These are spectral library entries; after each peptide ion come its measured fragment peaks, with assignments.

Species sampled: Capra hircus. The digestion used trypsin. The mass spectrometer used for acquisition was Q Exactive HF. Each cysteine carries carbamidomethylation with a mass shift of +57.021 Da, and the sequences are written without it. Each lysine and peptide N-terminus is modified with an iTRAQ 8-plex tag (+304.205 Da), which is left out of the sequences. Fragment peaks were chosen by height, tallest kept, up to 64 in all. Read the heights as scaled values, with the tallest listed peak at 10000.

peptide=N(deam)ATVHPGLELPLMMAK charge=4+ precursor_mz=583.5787
104.053 : 7617 imm(M)
110.072 : 2600 imm(H)
145.102 : 804
147.109 : 1737
155.082 : 1333 int. PG
171.396 : 1285
183.150 : 838
201.182 : 2152
203.185 : 1262
205.192 : 1100
219.192 : 1514
221.195 : 1398
227.425 : 1857
229.223 : 645
268.166 : 1333
305.210 : 1617 tag ion
375.134 : 798
397.209 : 2576 int. PGLE
414.728 : 2520 b5(2+)
420.233 : 3535 b1
448.349 : 734
451.313 : 4651 y1
471.329 : 763
482.306 : 792
491.268 : 1022 b2
491.763 : 1432 b7(2+)
510.290 : 860 int. PGLEL
522.349 : 5327 y2
534.307 : 2781
548.303 : 2937 b8(2+)
574.311 : 959 b3-18
592.320 : 1122 b3
598.334 : 783
599.329 : 1272
612.828 : 10000 b9(2+)
653.389 : 2321 y3
655.370 : 1719
655.884 : 1232
669.372 : 6621 b10(2+)
691.389 : 2507 b4
717.898 : 1625 b11(2+)
770.033 : 854
828.450 : 4138 b5
1468.138 : 836
1885.480 : 1001
2276.721 : 939
Estimated confidence: confident, 99%

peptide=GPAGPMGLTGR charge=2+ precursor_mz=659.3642
112.087 : 490 imm(R-17)
141.103 : 360
143.102 : 461
145.101 : 616
147.108 : 526
149.116 : 277
158.093 : 622 y1-17
159.104 : 377
163.111 : 431
175.119 : 1525 y1
201.180 : 1980
203.184 : 982
205.190 : 677
213.106 : 527
215.114 : 312 y2-17
219.191 : 637
221.195 : 309
226.120 : 264 int. PAG
232.141 : 350 y2
241.100 : 435
286.121 : 595 int. GPM
305.209 : 262
312.138 : 402
316.161 : 416 y3-17
333.189 : 416 y3
342.702 : 382
343.144 : 305 int. GPMG
362.230 : 3223 b1
369.159 : 325
399.208 : 281 int. PMGL
428.235 : 308
435.237 : 303
456.229 : 281
502.326 : 355 a3
503.292 : 582 y5
511.232 : 526 int. PAGPMG
530.319 : 435 b3
557.276 : 292 int. PMGLTG
587.341 : 1133 b4
596.316 : 298
634.336 : 322 y6
663.331 : 267
714.362 : 385 y7-17
731.387 : 1070 y7
771.384 : 531 y8-17
788.408 : 1558 y8
815.430 : 259 b6
859.440 : 739 y9
872.454 : 709 b7
939.480 : 329 y10-17
956.499 : 2925 y10
957.516 : 427
969.497 : 497
995.513 : 534
996.493 : 965
1013.520 : 10000
1097.543 : 382
1099.547 : 871
1157.609 : 429
1159.634 : 264
1169.615 : 392
1171.607 : 607
1175.623 : 1238
1177.639 : 663
Estimated confidence: confident, 99%

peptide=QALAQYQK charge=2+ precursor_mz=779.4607
101.071 : 1414 imm(Q)
122.063 : 398
136.076 : 1749 imm(Y)
139.087 : 642
141.091 : 1585
141.103 : 1150
143.107 : 1037
145.101 : 2137
147.109 : 3468
149.116 : 535
159.104 : 1164
163.111 : 996
165.118 : 761
188.111 : 426
200.103 : 849 int. AQ
201.183 : 6333
203.184 : 3506
205.190 : 1204
219.193 : 2989
221.194 : 1789
223.201 : 398
233.095 : 463
284.116 : 471
286.121 : 856
292.131 : 733
304.224 : 573
305.210 : 1885 tag ion
313.186 : 654 int. LAQ
322.234 : 675
342.158 : 455
344.165 : 776
367.195 : 437
403.163 : 408
405.274 : 1321 a1
433.268 : 10000 b1
451.315 : 3211 y1
476.314 : 1488 a2
487.279 : 415 b2-17
503.305 : 369
504.306 : 6826 b2
561.362 : 433 y2-18
562.347 : 1097 y2-17
579.371 : 1024 y2
589.394 : 1537 a3
617.389 : 5172 b3
637.329 : 404
688.426 : 3797 b4
705.455 : 784
742.439 : 1887 y3
788.488 : 638 a5
799.461 : 526 b5-17
816.483 : 3959 b5
853.470 : 642 y4-17
870.493 : 845 y4
941.538 : 1231 y5
951.523 : 729
979.544 : 1358 b6
1054.608 : 642 y6
1107.614 : 911 b7
1125.648 : 1224 y7
1135.637 : 403
1236.686 : 821
1253.715 : 2118
1397.793 : 381
Estimated confidence: confident, 99%